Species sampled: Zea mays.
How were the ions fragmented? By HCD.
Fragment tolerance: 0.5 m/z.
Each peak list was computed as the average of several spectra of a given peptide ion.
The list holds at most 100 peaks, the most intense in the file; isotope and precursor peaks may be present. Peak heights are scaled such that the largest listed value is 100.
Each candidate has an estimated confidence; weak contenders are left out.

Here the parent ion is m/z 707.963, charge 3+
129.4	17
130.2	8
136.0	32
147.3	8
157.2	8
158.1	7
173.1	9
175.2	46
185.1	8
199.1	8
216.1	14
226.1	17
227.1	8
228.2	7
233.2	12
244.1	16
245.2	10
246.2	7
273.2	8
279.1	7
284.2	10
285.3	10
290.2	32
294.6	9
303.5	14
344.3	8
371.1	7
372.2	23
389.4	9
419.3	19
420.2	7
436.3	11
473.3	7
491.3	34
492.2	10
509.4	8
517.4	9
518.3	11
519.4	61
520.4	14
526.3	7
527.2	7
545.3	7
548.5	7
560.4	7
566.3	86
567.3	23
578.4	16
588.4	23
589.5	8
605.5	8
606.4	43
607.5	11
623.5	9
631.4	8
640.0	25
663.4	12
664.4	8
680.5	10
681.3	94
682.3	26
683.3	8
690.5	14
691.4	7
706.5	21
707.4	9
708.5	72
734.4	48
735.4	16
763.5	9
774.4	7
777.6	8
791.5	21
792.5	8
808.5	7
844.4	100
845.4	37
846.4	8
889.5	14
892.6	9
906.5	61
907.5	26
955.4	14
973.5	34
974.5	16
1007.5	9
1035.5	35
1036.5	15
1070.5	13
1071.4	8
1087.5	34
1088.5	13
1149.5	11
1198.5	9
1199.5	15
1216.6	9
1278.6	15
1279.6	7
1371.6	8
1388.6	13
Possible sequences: {"RAGSFSQGDENEYDFEDR": "near certain"}
Molecular formula: C88H124N26O36 | Calculated mass: 2120.8672 Da | Backbone bonds with an ion: 15 of 17
Marked peaks:
136.0 imm. Y
157.2 y1-H2O
175.2 y1
273.2 y2-NH3
285.3 b3
290.2 y2
344.3 a4
372.2 b4
419.3 y3
420.2 y3 isotope
491.3 a5
509.4 b10-H2O(2+)
518.3 b10(2+)
519.4 b5
520.4 b5 isotope
566.3 y4
567.3 y4 isotope
578.4 a6
588.4 b6-H2O
589.5 b6-H2O isotope
606.4 b6
607.5 b6 isotope
640.0 b12(2+)
663.4 y5-H2O
681.3 y5
682.3 y5 isotope
734.4 b7
735.4 b7 isotope
774.4 b8-NH3
791.5 b8
792.5 b8 isotope
844.4 y6
845.4 y6 isotope
906.5 b9
907.5 b9 isotope
955.4 y7-H2O
973.5 y7
1035.5 b10
1036.5 b10 isotope
1070.5 y8-NH3
1071.4 y8-NH3 isotope
1087.5 y8
1088.5 y8 isotope
1149.5 b11
1198.5 y9-H2O
1199.5 y9-NH3
1216.6 y9
1278.6 b12
1279.6 b12 isotope
1371.6 y11-NH3
1388.6 y11